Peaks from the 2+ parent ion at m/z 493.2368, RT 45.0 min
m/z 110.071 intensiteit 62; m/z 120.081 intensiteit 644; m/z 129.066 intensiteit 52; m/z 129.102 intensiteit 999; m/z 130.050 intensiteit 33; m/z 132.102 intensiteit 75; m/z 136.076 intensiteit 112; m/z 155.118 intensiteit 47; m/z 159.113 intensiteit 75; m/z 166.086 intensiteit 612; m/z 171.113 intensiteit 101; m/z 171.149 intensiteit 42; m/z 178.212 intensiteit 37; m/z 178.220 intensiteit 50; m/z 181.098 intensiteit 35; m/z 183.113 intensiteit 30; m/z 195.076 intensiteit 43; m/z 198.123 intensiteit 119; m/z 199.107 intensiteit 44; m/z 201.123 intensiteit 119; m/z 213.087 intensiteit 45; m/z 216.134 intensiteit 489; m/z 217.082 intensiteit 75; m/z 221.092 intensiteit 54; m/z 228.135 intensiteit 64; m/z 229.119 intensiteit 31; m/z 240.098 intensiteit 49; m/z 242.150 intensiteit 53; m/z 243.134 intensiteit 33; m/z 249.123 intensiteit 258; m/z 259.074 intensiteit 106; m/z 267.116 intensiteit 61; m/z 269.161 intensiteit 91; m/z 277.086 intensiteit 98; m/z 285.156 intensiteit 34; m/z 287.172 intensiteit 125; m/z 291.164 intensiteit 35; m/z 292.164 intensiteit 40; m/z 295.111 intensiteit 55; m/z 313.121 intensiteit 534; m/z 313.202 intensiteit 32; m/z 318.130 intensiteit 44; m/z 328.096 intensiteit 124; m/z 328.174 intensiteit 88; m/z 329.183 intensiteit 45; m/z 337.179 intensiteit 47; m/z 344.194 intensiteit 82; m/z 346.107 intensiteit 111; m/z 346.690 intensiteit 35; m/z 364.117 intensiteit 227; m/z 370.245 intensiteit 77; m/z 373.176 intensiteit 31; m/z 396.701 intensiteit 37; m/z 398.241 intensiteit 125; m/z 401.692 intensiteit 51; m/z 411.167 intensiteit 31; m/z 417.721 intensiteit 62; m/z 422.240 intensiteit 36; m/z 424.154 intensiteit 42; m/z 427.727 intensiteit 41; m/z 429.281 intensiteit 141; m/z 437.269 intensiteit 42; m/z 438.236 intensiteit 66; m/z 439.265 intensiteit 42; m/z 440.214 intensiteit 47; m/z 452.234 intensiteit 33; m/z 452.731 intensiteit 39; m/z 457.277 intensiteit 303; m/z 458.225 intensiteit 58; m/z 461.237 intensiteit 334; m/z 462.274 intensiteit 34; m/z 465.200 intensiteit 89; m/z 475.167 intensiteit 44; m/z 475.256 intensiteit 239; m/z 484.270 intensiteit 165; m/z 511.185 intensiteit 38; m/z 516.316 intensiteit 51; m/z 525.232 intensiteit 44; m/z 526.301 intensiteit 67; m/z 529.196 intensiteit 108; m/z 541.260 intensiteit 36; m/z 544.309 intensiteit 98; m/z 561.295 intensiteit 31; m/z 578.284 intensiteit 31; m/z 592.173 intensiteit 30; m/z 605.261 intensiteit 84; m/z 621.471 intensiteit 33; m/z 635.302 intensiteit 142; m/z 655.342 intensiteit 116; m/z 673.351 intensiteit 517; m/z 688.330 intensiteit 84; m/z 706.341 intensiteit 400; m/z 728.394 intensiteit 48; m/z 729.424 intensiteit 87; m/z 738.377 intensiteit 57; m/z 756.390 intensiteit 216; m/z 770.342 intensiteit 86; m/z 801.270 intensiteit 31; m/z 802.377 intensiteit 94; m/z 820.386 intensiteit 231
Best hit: SKAGISEM[+15.9949]F (confidence 0.99)
Chemical formula: C42H68N10O15S | Monoisotopic mass: 984.4586 Da | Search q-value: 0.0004
Annotation: imm(F) = 120.081, int. AG = 129.066, y1 = 166.086, int. GI = 171.113, int. IS-18 = 183.113, b2-18 = 198.123, b2-17 = 199.107, int. IS = 201.123, b2 = 216.134, int. SE = 217.082, int. AGI = 242.150, y2-64 = 249.123, int. EM[+15.9949]-18 = 259.074, b3-18 = 269.161, int. EM[+15.9949] = 277.086, b3 = 287.172, y2-18 = 295.111, y2 = 313.121, b7-18^2+ = 328.174, int. AGIS = 329.183, b7^2+ = 337.179, b4 = 344.194, int. SEM[+15.9949]-18 = 346.107, int. SEM[+15.9949] = 364.117, int. KAGI = 370.245, b8-18^2+ = 401.692, y3-18 = 424.154, a5 = 429.281, b5-18 = 439.265, b5 = 457.277, p-64^2+ = 461.237, y4-64 = 465.200, y4-18 = 511.185, a6 = 516.316, b6-18 = 526.301, y4 = 529.196, b6 = 544.309, y5-64 = 578.284, y6-64 = 635.302, b7-18 = 655.342, b7 = 673.351, y7-64 = 706.341, b8-64 = 756.390, y7 = 770.342, b8-18 = 802.377, b8 = 820.386

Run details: In terms of species, the sample is from Homo sapiens. Experimental condition: extract: HLA-I bound peptides (immunoprecipitation). Protease treatment was omitted before the peptides were measured. For these measurements the instrument was Orbitrap Fusion Lumos and fragmentation was done by HCD.